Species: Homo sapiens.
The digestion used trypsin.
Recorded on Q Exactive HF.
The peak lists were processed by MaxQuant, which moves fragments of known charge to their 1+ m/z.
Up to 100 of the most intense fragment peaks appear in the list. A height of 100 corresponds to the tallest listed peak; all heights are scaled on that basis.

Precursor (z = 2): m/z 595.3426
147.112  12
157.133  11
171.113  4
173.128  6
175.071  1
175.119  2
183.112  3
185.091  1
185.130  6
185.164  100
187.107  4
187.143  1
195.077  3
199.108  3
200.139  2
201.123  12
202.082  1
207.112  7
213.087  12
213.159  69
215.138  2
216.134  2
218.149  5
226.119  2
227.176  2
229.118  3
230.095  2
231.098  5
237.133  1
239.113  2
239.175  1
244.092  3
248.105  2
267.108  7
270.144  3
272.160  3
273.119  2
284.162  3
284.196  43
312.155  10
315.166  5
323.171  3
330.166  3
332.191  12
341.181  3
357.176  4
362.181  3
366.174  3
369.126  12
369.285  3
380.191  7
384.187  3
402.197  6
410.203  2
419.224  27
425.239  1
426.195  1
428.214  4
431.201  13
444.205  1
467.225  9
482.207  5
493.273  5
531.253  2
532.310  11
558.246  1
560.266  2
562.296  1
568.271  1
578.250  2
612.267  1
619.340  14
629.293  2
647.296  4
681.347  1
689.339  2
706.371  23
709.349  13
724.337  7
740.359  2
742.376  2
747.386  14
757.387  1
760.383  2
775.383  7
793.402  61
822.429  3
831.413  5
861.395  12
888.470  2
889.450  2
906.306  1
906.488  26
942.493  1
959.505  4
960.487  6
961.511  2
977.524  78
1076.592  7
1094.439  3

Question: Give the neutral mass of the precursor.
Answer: 1188.671 Da [(m/z − 1.00728) × 2].

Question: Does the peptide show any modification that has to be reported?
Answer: None.

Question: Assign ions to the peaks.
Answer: 147.112 -> y1 | 218.149 -> y2 | 332.191 -> y3 | 419.224 -> y4 | 532.310 -> y5 | 619.340 -> y6 | 706.371 -> y7 | 793.402 -> y8 | 906.488 -> y9 | 977.524 -> y10 | 1076.592 -> y11 | 213.159 -> b2 | 284.196 -> b3 | 200.139 -> y2-H2O | 201.123 -> y2-NH3 | 315.166 -> y3-NH3 | 402.197 -> y4-NH3 | 689.339 -> y7-NH3 | 888.470 -> y9-H2O | 959.505 -> y10-H2O | 185.164 -> a2 | 171.113 -> int VA | 175.071 -> int SS | 202.082 -> int SN | 272.160 -> int ALS | 273.119 -> int SNA

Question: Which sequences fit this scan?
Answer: IVALSSSLSNAK
Certainty: 0.99